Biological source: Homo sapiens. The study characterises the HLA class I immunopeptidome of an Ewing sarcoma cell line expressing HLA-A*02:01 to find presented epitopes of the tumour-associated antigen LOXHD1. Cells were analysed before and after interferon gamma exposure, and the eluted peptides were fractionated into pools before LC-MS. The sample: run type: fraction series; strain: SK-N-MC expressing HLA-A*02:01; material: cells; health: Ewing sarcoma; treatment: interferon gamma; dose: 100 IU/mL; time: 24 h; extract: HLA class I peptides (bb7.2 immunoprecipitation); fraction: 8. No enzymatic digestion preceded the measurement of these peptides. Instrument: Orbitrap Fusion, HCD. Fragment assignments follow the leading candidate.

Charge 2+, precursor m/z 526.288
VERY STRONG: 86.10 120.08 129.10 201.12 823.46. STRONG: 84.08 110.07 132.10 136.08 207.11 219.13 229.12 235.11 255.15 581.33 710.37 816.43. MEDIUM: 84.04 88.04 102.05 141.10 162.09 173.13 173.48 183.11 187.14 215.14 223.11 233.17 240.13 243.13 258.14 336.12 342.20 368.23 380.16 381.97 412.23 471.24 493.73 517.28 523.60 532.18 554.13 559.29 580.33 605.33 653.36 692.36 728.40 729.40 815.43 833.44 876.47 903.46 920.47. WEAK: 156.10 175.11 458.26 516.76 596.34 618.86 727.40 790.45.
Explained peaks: y(1) 132.10 | y(2) 219.13 | y(5) 581.33 | y(6) 710.37 | y(7) 823.46 | y(7)++ 412.23 | b(2) 229.12 | b(3) 342.20 | b(4) 471.24 | b(7) 833.44 | b(8) 920.47 | y(6)-H2O 692.36 | b(7)-H2O 815.43 | a(1) 88.04 | a(2) 201.12 | parent-H2O++ 517.28 | internal-SF-CO 207.11 | internal-LE-CO 215.14 | internal-SF 235.11 | internal-EK-H2O 240.13 | internal-LE 243.13 | internal-EK 258.14 | internal-LEKS 458.26 | immonium E-H2O 84.04 | immonium K-NH3 84.08 | immonium L/I 86.10 | immonium E 102.05 | immonium F 120.08
Matches:
1) DLLEKSFSL - 99%
Modifications: none
Molecular formula: C48H78N10O16
Matched intensity: 68%
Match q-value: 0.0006
From protein: Negative elongation factor B (NELFB, Q8WX92)
Organism: Homo sapiens
Observed mass: 1050.561 Da
Order not shown by the fragments: D1-L2, K5-F7